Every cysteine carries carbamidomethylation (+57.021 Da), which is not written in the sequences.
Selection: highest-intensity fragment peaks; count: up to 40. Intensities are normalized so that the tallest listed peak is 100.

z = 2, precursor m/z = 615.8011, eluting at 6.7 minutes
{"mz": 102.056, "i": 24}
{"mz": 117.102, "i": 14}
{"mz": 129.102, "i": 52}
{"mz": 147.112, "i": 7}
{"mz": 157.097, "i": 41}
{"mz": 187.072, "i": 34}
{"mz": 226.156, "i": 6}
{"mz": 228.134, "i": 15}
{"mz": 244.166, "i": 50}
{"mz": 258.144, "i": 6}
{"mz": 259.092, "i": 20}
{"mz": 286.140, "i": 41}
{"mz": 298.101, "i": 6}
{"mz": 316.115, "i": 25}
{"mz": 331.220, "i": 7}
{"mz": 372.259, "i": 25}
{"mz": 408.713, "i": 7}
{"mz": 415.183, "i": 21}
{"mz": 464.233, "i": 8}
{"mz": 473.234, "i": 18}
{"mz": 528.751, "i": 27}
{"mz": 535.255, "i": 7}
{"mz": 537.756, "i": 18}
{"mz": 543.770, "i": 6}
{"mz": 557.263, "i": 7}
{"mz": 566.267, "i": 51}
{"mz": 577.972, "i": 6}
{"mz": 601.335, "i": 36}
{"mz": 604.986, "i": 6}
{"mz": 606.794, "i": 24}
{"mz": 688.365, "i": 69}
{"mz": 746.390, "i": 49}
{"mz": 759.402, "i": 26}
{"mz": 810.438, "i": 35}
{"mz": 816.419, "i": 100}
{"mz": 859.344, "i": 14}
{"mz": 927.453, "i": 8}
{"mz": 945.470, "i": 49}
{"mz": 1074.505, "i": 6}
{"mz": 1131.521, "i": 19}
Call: VGEEGASGGDKPK
Probability: 99%
Mass error: -0.9 ppm; Cleavages seen: 10 of 12; Neutral mass: 1229.588 Da
Ions assigned:
ion	m/z
imm(E)	102.056
a2+	129.102
y1+	147.112
b2+	157.097
int. GE	187.072
y2-H2O+	226.156
y2+	244.166
a3+	258.144
int. EE	259.092
b3+	286.140
int. GEE-H2O	298.101
int. GEE	316.115
y3+	372.259
y9++	408.713
b4+	415.183
y10-H2O++	464.233
y10++	473.234
y11-H2O++	528.751
y11++	537.756
y12-H2O++	557.263
y12++	566.267
y6+	601.335
prec-H2O++	606.794
y7+	688.365
y8+	759.402
y9+	816.419
b10+	859.344
y10-H2O+	927.453
y10+	945.470
y11+	1074.505
y12+	1131.521

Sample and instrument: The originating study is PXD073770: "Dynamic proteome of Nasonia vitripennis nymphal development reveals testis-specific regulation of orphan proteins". Organism of origin: Nasonia vitripennis. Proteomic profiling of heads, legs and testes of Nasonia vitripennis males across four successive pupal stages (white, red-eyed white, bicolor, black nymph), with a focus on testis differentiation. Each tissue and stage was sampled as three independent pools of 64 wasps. The digesting enzyme was trypsin. The mass spectrometer was Q Exactive HF.